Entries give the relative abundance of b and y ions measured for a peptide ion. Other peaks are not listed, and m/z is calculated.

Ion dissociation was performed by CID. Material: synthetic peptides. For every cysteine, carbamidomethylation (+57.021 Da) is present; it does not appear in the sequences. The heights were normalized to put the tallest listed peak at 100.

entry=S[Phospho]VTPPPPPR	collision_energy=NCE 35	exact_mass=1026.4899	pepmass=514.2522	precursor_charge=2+
peak 267.074 I=2 b2
peak 282.169 I=1 y5^2+
peak 330.695 I=34 y6^2+
peak 368.122 I=14 b3
peak 369.224 I=3 y3
peak 381.219 I=2 y7^2+
peak 465.174 I=100 b4
peak 466.277 I=26 y4
peak 660.383 I=23 y6

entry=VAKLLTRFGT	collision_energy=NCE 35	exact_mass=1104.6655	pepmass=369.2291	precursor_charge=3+
peak 120.066 I=3 y1
peak 171.113 I=7 b2
peak 206.650 I=1 b4^2+
peak 240.632 I=1 y4^2+
peak 263.192 I=7 b5^2+
peak 291.156 I=8 y5^2+
peak 299.208 I=4 b3
peak 313.715 I=2 b6^2+
peak 324.155 I=5 y3
peak 347.698 I=8 y6^2+
peak 391.766 I=7 b7^2+
peak 412.292 I=2 b4
peak 465.300 I=4 b8^2+
peak 468.287 I=45 y8^2+
peak 480.257 I=12 y4
peak 493.811 I=16 b9^2+
peak 503.806 I=100 y9^2+
peak 525.376 I=3 b5
peak 581.304 I=14 y5
peak 694.388 I=1 y6
peak 807.472 I=2 y7

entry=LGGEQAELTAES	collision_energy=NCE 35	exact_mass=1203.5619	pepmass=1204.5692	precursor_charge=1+
peak 485.235 I=3 b5
peak 520.261 I=1 y5
peak 556.273 I=3 b6
peak 649.304 I=2 y6
peak 685.315 I=14 b7
peak 720.341 I=1 y7
peak 798.399 I=22 b8
peak 848.400 I=3 y8
peak 899.447 I=22 b9
peak 970.484 I=40 b10
peak 1034.464 I=1 y10
peak 1099.527 I=100 b11

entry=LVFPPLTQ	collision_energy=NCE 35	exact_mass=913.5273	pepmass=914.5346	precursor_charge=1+
peak 458.261 I=5 y4
peak 555.314 I=100 y5
peak 667.418 I=16 b6
peak 702.382 I=40 y6
peak 768.465 I=33 b7

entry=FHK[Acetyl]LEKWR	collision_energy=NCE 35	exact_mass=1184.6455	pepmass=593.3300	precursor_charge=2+
peak 175.119 I=3 y1
peak 284.666 I=2 b4^2+
peak 285.135 I=51 b2
peak 349.187 I=1 b5^2+
peak 361.198 I=17 y2
peak 413.235 I=2 b6^2+
peak 451.266 I=15 y6^2+
peak 455.240 I=40 b3
peak 489.293 I=28 y3
peak 506.274 I=2 b7^2+
peak 519.796 I=56 y7^2+
peak 568.324 I=13 b4
peak 618.336 I=22 y4
peak 697.367 I=21 b5
peak 731.420 I=50 y5
peak 825.462 I=7 b6
peak 901.525 I=100 y6
peak 1011.541 I=7 b7
peak 1038.584 I=4 y7

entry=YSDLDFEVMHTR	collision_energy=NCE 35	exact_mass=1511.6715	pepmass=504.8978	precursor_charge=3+
peak 175.119 I=2 y1
peak 207.116 I=19 y3^2+
peak 251.103 I=14 b2
peak 272.637 I=1 y4^2+
peak 276.167 I=3 y2
peak 322.171 I=5 y5^2+
peak 366.130 I=5 b3
peak 386.692 I=2 y6^2+
peak 413.226 I=8 y3
peak 460.226 I=21 y7^2+
peak 479.214 I=9 b4
peak 517.740 I=22 y8^2+
peak 544.266 I=8 y4
peak 574.282 I=25 y9^2+
peak 594.241 I=3 b5
peak 619.263 I=2 b10^2+
peak 631.795 I=100 y10^2+
peak 643.334 I=8 y5
peak 669.787 I=2 b11^2+
peak 675.311 I=98 y11^2+
peak 772.377 I=2 y6
peak 870.352 I=2 b7

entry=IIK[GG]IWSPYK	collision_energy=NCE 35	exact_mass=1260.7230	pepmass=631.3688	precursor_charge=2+
peak 227.175 I=7 b2
peak 247.634 I=2 y4^2+
peak 291.702 I=1 b4^2+
peak 310.176 I=4 y2
peak 340.674 I=5 y5^2+
peak 384.742 I=8 b5^2+
peak 397.216 I=2 y6^2+
peak 407.229 I=24 y3
peak 428.258 I=2 b6^2+
peak 469.313 I=38 b3
peak 476.784 I=2 b7^2+
peak 494.261 I=64 y4
peak 518.285 I=100 y7^2+
peak 558.316 I=34 b8^2+
peak 574.827 I=66 y8^2+
peak 582.397 I=33 b4
peak 680.340 I=54 y5
peak 768.477 I=36 b5
peak 793.424 I=72 y6
peak 855.509 I=16 b6
peak 952.561 I=2 b7
peak 1035.562 I=57 y7
peak 1115.625 I=14 b8

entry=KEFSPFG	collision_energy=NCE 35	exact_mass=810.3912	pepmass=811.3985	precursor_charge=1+
peak 258.145 I=14 b2
peak 320.160 I=64 y3
peak 405.213 I=16 b3
peak 407.193 I=29 y4
peak 492.245 I=100 b4
peak 554.261 I=15 y5
peak 589.298 I=9 b5
peak 683.304 I=8 y6
peak 736.366 I=40 b6

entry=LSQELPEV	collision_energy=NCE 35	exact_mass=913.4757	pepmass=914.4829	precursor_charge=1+
peak 329.182 I=2 b3
peak 344.182 I=18 y3
peak 457.266 I=6 y4
peak 458.225 I=16 b4
peak 571.309 I=100 b5
peak 586.308 I=2 y5
peak 668.361 I=4 b6
peak 714.367 I=3 y6
peak 797.404 I=14 b7

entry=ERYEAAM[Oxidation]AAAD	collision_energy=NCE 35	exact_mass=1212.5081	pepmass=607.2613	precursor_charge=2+
peak 205.082 I=5 y2
peak 276.119 I=1 y3
peak 347.156 I=3 y4
peak 469.705 I=10 b8^2+
peak 494.192 I=4 y5
peak 505.224 I=45 b9^2+
peak 540.743 I=100 b10^2+
peak 565.229 I=3 y6
peak 578.257 I=3 b4
peak 636.266 I=1 y7
peak 649.294 I=3 b5
peak 720.331 I=5 b6
peak 867.367 I=7 b7
peak 928.372 I=1 y9
peak 938.404 I=6 b8
peak 1009.441 I=19 b9

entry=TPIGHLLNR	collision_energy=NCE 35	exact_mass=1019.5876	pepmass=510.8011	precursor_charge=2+
peak 175.119 I=12 y1
peak 199.108 I=12 b2
peak 289.162 I=12 y2
peak 310.182 I=1 b6^2+
peak 312.192 I=16 b3
peak 326.698 I=16 y5^2+
peak 355.209 I=13 y6^2+
peak 369.213 I=12 b4
peak 402.246 I=31 y3
peak 411.751 I=53 y7^2+
peak 460.277 I=81 y8^2+
peak 515.330 I=13 y4
peak 619.356 I=11 b6
peak 652.389 I=38 y5
peak 709.410 I=100 y6
peak 732.440 I=9 b7
peak 822.494 I=36 y7
peak 846.483 I=8 b8
peak 919.547 I=2 y8

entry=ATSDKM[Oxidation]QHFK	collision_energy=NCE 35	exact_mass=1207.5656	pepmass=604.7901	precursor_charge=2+
peak 294.181 I=21 y2
peak 375.151 I=11 b4
peak 417.718 I=32 y6^2+
peak 431.240 I=16 y3
peak 458.203 I=21 b8^2+
peak 475.232 I=11 y7^2+
peak 518.748 I=100 y8^2+
peak 531.737 I=53 b9^2+
peak 559.299 I=21 y4
peak 569.271 I=37 y9^2+
peak 650.281 I=11 b6
peak 706.334 I=26 y5
peak 778.340 I=5 b7
peak 834.429 I=32 y6
peak 915.399 I=26 b8
peak 949.456 I=5 y7
peak 1036.488 I=16 y8
peak 1062.467 I=16 b9